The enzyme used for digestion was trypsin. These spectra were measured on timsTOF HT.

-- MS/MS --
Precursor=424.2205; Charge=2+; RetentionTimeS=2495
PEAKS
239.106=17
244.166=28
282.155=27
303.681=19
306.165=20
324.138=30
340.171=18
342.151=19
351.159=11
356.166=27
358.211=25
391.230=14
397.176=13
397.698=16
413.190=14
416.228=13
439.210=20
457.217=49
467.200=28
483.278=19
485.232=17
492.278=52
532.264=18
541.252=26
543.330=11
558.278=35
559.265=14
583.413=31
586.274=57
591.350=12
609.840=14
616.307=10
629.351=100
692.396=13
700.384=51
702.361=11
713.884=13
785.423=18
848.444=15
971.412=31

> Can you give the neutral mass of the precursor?
In daltons, 846.426, from (m/z − 1.00728) × 2.

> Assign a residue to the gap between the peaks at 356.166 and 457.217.
That is a gap of 101.051, so it matches threonine (T) (residue mass 101.048).

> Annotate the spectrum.
y2 244.166; y5-18^2 306.165; b3 356.166; y3 391.230; b4-18 439.210; b4 457.217; y4 492.278; b5-18 586.274; y5 629.351; y6 700.384

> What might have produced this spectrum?
FAHTFPK (fairly high)

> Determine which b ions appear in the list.
b3 and b4.